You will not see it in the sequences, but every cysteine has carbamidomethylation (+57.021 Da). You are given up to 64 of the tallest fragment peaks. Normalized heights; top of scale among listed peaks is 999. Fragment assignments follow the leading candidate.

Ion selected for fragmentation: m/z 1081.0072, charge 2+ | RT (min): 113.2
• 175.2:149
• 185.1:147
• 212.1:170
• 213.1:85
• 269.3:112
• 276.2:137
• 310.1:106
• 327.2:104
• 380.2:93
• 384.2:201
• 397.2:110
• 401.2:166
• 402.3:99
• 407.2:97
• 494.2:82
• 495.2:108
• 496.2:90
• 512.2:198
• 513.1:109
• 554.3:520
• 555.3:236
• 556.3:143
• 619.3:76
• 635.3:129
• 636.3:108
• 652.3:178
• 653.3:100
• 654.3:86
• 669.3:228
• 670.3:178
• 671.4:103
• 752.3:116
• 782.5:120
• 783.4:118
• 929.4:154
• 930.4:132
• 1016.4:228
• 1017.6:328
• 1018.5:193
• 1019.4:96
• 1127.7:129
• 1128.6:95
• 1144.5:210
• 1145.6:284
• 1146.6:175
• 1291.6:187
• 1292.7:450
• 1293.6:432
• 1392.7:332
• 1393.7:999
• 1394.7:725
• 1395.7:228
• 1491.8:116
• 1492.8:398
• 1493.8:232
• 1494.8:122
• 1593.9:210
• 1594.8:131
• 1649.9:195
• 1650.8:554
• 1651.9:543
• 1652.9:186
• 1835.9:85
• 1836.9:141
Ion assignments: y1 at 175.2 | a2 at 185.1 | y2 at 276.2 | b3-NH3 at 310.1 | b3 at 327.2 | b4 at 384.2 | y3 at 407.2 | b5-H2O at 494.2 | b5-NH3 at 495.2 | b5 at 512.2 | y4 at 554.3 | y4 13C at 555.3 | b7-H2O or y5-NH3 at 652.3 | y5 at 669.3 | b7 at 670.3 | b7 13C at 671.4 | b8-NH3 at 752.3 | y6 at 782.5 | y7 at 929.4 | y8 at 1016.4 | b10 at 1017.6 | b10 13C at 1018.5 | y9 at 1144.5 | b11 at 1145.6 | b11 13C at 1146.6 | y10 at 1291.6 | y11 at 1392.7 | y12 at 1491.8 | b14 at 1492.8 | b14 13C at 1493.8 | y14 at 1649.9
Rank 1: DPNGQGTVTFQSFIDFMTR - 0.99
Mods: none
Precursor mass error: +2.4 ppm
Cleavages seen: 15 of 18
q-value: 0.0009
Observed mass: 2160.000 Da
Termini: one end was not made by the enzyme

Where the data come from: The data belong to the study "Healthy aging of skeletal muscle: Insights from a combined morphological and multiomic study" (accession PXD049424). Species: Homo sapiens. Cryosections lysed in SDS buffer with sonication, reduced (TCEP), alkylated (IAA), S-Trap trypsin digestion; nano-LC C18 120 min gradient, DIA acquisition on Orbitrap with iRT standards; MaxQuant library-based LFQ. Conditions of this sample: material: skeletal muscle biopsy; clinical group: healthy (no neuromuscular disorder); extract: whole tissue protein lysate, tryptic digest. The protein sample was treated with trypsin for digestion. The spectra come from Orbitrap Fusion Lumos, and fragmentation was by HCD. Fragments were measured at unit resolution, so match them within 0.5 m/z.